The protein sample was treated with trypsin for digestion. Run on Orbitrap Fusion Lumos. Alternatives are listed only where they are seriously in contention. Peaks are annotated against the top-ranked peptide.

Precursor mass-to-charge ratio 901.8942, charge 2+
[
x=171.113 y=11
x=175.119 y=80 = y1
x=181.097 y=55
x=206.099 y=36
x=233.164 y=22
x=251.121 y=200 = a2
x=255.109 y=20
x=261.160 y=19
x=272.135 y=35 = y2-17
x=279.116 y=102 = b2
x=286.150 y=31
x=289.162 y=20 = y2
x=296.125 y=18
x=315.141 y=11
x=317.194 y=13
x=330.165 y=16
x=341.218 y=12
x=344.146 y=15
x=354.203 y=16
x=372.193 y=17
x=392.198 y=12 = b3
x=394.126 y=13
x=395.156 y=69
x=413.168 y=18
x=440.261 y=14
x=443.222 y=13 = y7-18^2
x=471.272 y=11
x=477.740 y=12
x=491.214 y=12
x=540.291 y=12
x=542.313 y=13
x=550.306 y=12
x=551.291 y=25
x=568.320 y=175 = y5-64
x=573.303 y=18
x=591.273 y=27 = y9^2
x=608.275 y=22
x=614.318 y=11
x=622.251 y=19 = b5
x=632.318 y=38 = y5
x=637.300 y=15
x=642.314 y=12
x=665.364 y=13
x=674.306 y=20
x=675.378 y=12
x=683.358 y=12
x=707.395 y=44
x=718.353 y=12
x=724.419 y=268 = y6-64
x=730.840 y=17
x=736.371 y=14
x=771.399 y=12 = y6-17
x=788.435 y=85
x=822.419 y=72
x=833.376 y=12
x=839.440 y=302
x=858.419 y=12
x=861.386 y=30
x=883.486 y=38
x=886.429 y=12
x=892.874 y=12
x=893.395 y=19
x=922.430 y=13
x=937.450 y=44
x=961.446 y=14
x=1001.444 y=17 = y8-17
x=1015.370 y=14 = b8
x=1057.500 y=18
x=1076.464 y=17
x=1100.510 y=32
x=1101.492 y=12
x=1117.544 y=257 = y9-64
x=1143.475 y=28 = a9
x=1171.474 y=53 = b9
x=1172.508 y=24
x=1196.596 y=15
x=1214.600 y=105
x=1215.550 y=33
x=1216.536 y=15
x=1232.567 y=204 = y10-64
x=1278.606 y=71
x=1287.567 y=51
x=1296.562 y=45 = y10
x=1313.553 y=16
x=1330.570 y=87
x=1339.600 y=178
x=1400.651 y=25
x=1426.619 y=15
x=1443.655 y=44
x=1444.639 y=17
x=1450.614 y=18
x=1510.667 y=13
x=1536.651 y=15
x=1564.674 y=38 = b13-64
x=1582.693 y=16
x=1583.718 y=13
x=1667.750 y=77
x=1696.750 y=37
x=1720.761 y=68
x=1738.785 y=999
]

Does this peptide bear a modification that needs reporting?
Yes, specifically oxidation on M12.

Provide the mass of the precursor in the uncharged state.
1801.774 Da, calculated as (m/z − 1.00728) × 2.

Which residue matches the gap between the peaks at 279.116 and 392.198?
Observed 113.082, residue mass 113.084, matched to leucine or isoleucine (L/I).

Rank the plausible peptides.
#1 MFLDDYDDRPVM(ox)NR: almost certain

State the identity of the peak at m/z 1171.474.
The m/z 1171.474 peak is b9, meaning the first 9 residues (MFLDDYDDR), charge 1+.

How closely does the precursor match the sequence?
m/z (calc) = 901.8955; error = -1.4 ppm.

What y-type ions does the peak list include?
y1, y2, y5, y9 and y10.